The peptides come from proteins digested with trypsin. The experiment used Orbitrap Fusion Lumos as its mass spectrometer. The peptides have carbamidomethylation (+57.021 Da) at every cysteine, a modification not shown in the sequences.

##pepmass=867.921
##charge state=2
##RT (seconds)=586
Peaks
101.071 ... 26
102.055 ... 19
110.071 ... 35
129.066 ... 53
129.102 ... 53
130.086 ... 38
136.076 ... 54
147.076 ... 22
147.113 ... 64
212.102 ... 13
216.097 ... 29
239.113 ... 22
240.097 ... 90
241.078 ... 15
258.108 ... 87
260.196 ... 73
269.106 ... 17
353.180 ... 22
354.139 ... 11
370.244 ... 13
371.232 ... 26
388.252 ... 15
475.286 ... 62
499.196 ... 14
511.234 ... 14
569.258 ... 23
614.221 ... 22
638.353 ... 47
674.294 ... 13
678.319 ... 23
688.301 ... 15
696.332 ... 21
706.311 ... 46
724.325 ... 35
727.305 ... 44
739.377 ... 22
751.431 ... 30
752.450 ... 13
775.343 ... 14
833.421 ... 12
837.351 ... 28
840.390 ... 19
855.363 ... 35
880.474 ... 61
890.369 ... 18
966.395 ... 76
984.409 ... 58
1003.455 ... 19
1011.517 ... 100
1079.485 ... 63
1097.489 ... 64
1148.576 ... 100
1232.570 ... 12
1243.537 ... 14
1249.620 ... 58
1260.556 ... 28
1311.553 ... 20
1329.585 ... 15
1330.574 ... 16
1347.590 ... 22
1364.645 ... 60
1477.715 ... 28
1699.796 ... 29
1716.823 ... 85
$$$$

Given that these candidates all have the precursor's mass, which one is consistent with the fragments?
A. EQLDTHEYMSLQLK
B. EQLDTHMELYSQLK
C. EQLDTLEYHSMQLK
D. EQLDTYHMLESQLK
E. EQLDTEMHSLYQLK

B: EQLDTHMELYSQLK.

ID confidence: 99%
Peaks accounted for: 147.11: y1+ | 260.20: y2+ | 388.25: y3+ | 475.29: y4+ | 638.35: y5+ | 751.43: y6+ | 880.47: y7+ | 1011.52: y8+ | 1148.58: y9+ | 1249.62: y10+ | 1364.65: y11+ | 1477.72: y12+ | 739.38: y12++ | 258.11: b2+ | 724.33: b6+ | 855.36: b7+ | 984.41: b8+ | 1097.49: b9+ | 1260.56: b10+ | 1347.59: b11+ | 674.29: b11++ | 129.10: y1-H2O+ | 130.09: y1-NH3+ | 370.24: y3-H2O+ | 371.23: y3-NH3+ | 240.10: b2-H2O+ | 241.08: b2-NH3+ | 353.18: b3-H2O+ | 569.26: b5-H2O+ | 706.31: b6-H2O+ | 837.35: b7-H2O+ | 966.40: b8-H2O+ | 1079.49: b9-H2O+ | 1243.54: b10-NH3+ | 1329.59: b11-H2O+ | 1330.57: b11-NH3+ | 102.06: a1+ | 696.33: a6+ | 216.10: int(SQ) | 239.11: int(TH) | 269.11: int(HM) | 354.14: int(DTH) | 499.20: int(THME) | 511.23: int(HMEL) | 101.07: Q immonium | 110.07: H immonium | 136.08: Y immonium